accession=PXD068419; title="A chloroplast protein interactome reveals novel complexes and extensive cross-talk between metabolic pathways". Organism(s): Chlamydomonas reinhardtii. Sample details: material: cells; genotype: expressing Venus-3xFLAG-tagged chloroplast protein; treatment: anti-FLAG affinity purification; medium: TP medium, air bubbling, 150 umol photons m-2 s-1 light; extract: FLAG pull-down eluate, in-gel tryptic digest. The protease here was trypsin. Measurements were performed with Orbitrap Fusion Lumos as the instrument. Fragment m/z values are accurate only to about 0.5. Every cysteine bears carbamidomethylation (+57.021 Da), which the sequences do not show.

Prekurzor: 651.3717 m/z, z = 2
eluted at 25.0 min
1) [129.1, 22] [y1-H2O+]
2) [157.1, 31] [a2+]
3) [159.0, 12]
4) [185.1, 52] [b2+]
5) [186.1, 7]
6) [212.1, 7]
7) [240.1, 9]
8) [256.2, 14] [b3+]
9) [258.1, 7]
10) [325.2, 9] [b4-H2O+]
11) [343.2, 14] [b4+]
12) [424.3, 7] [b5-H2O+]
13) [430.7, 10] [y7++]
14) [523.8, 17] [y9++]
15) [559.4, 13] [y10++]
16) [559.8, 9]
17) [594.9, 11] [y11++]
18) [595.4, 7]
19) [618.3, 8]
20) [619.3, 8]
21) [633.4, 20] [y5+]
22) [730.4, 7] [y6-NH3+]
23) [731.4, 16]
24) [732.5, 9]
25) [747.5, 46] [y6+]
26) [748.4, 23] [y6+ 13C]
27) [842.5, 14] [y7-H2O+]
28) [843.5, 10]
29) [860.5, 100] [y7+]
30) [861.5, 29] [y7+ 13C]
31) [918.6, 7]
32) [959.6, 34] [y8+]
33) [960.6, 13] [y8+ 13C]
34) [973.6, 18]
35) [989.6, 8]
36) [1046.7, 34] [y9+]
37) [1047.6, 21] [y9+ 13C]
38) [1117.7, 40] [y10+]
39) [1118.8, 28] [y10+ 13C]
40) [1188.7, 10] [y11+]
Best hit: LAASVLNCGLRK - 0.99
Modifications: only the fixed ones
Formula: C55H100N18O16S
Share of listed intensity explained: 81%
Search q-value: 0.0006
Taxon: Chlamydomonas reinhardtii